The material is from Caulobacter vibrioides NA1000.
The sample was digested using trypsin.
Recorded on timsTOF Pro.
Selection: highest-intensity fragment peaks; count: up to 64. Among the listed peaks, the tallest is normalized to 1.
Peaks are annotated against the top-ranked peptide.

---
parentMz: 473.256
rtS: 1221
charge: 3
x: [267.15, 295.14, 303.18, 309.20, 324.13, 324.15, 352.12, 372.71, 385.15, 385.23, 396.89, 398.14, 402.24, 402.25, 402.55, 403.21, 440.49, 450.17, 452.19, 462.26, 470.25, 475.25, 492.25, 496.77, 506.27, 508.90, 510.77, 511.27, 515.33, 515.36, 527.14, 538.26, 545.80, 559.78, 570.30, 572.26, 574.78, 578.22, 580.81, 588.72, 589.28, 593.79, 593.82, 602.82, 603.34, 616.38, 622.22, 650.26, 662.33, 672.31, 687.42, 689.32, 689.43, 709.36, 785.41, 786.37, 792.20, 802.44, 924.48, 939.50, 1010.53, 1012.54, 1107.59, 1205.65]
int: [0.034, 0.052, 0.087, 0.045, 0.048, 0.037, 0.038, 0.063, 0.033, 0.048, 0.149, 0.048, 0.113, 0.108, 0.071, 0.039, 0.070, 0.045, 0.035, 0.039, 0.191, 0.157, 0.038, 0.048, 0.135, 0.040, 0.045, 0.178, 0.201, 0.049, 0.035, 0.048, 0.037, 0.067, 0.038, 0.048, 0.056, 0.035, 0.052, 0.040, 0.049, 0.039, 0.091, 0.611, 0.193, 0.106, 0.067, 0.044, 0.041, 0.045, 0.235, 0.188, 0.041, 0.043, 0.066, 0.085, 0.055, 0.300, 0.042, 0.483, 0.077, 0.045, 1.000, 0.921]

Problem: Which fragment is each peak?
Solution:
- 303.18: y_2
- 402.24: y_3
- 403.21: int. PPAH
- 470.25: y_8^2
- 496.77: y_9-H2O^2
- 515.33: y_4
- 545.80: y_10-NH3^2
- 593.82: y_11-H2O^2
- 602.82: y_11^2
- 616.38: y_5
- 687.42: y_6
- 785.41: y_7-NH3
- 802.44: y_7
- 939.50: y_8
- 1010.53: y_9
- 1107.59: y_10

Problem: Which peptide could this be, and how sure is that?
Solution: AAAPPAHDATLVQR
Confidence: 99%

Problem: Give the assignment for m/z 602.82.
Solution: mz=602.82; ion=y_11^2; description=the last 11 residues (PPAHDATLVQR), charge 2+

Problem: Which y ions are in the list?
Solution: y2, y3, y4, y5, y6, y7, y8, y9, y10 and y11.